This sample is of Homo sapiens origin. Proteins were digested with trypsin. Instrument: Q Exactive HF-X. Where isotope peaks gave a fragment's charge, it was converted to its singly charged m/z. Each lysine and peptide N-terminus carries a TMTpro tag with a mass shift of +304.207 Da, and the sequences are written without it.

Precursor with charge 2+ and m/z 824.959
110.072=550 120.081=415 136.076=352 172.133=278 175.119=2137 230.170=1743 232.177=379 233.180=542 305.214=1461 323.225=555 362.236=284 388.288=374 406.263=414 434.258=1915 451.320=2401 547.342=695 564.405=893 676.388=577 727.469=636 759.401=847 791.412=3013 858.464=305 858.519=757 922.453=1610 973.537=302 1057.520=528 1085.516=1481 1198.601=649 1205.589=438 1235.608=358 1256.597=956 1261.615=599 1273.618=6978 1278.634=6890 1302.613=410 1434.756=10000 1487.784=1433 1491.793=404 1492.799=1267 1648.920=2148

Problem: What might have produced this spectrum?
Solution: ELEDMYLK
Certainty: 0.99

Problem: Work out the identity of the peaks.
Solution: b4 = 791.412; y1 = 451.320; parent = 1648.920; b1 = 434.258; b5 = 922.453; b6 = 1085.516; tag ion = 305.214; y2 = 564.405; b2 = 547.342; b7 = 1198.601; y3 = 727.469; b3 = 676.388; a6 = 1057.520; a1 = 406.263; Y immonium = 136.076; y5 = 973.537

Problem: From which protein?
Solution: Switch-associated protein 70 (SWAP70, Q9UH65), residues 421 to 428.

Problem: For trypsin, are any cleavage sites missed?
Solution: No missed cleavages.